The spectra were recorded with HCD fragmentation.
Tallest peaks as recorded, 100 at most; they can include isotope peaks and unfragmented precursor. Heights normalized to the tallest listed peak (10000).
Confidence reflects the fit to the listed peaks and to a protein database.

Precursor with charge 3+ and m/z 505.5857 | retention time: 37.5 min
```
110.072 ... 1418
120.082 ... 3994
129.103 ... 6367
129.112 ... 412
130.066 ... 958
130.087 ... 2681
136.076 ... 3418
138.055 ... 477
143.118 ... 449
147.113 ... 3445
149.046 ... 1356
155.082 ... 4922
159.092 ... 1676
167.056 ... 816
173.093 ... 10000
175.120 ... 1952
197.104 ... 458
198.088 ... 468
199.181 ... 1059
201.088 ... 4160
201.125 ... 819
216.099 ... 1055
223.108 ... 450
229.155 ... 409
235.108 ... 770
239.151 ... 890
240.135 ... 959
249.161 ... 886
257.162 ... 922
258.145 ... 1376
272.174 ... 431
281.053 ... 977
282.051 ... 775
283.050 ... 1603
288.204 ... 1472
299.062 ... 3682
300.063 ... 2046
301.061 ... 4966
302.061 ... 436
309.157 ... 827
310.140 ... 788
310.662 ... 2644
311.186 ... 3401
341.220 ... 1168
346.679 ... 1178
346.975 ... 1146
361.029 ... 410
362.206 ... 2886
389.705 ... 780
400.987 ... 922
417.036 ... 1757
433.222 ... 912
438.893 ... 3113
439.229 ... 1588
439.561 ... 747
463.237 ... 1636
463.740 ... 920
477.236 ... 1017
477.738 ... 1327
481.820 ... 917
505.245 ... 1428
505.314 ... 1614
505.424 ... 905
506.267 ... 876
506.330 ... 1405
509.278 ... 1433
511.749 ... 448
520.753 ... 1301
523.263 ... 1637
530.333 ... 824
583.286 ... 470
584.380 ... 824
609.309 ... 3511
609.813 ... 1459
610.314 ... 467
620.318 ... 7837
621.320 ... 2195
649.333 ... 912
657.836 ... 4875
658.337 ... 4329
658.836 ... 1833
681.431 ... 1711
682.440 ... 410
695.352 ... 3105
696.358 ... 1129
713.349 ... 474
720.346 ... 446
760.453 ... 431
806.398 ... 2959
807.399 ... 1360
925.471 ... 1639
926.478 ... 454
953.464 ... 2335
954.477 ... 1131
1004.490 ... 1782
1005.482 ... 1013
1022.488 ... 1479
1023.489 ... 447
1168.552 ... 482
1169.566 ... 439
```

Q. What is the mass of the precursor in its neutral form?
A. 1513.735 Da, which is the difference m/z − 1.00728 multiplied by 3.

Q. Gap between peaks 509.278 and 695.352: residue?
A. The interval measures 186.074 and matches tryptophan (W), residue mass 186.079.

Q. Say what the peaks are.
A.
147.113,y(1)
362.206,y(3)
509.278,y(4)
695.352,y(5)
1004.490,y(8)
609.309,y(10)^2
657.836,y(11)^2
438.893,y(11)^3
201.088,b(2)
129.103,y(1)-H2O
130.087,y(1)-NH3
257.162,y(2)-H2O
258.145,y(2)-NH3
713.349,y(12)-H2O^2
173.093,a(2)
310.140,int PPD
311.186,int PGR
620.318,int PGRPPD
120.082,immonium F
159.092,immonium W
439.229,y(11)^3 isotope
439.561,y(11)^3 2nd isotope
609.813,y(10)^2 isotope
610.314,y(10)^2 2nd isotope
621.320,int PGRPPD isotope
658.337,y(11)^2 isotope
658.836,y(11)^2 2nd isotope
696.358,y(5) isotope

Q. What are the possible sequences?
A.
- AEPGRPPDWFSQK	firm